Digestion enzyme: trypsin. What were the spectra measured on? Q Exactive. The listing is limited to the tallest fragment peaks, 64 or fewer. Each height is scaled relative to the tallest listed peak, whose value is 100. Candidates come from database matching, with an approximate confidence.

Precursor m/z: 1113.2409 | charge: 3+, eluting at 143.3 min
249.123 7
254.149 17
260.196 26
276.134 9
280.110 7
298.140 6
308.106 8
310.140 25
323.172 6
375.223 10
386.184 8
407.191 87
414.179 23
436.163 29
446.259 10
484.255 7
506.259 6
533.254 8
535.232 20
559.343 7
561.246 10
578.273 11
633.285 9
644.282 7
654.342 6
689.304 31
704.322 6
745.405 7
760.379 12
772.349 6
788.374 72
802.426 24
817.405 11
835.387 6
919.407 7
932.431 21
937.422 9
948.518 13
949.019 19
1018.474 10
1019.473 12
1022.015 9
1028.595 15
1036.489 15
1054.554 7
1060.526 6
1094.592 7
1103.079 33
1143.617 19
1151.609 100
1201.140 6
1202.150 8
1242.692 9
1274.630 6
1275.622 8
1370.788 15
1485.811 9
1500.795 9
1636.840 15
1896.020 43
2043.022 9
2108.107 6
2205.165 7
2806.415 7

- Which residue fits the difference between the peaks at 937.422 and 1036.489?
  Here the gap is 99.067, a match for valine (V) with its residue mass of 99.068.

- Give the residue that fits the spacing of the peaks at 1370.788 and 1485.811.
  The gap comes to 115.023. The residue that fits is aspartate (D), residue mass 115.027.

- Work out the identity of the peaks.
  y2 260.196
y3 375.223
y4 446.259
y5 559.343
y7 745.405
y8 802.426
y10 1028.595
y11 1143.617
y12 1242.692
y13 1370.788
y14 1485.811
y18 1896.020
y18^2+ 948.518
y20 2108.107
y20^2+ 1054.554
y21 2205.165
y21^2+ 1103.079
y22^2+ 1151.609
y23^2+ 1201.140
b2 249.123
b8 937.422
b9 1036.489
b5-H2O 484.255
b6-H2O 644.282
b8-H2O 919.407
b9-H2O 1018.474
int PGV 254.149
int FQ 276.134
int C(cam)F-CO 280.110
int PEA 298.140
int C(cam)F 308.106
int PPD 310.140
int PPPD 407.191
int PGVC(cam) 414.179
int C(cam)FQ 436.163
int VC(cam)FQ 535.232
int PGVC(cam)F 561.246
int PPPDPE 633.285
int PEAIDK 654.342
int PGVC(cam)FQ 689.304
y18^2+ iso1 949.019
b9-H2O iso1 1019.473

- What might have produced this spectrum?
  {"TFPGVC(cam)FQVPPPDPEAIDKVDLLGGELADIK": "secure"}

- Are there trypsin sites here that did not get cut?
  Number missed: 1, directly after K19.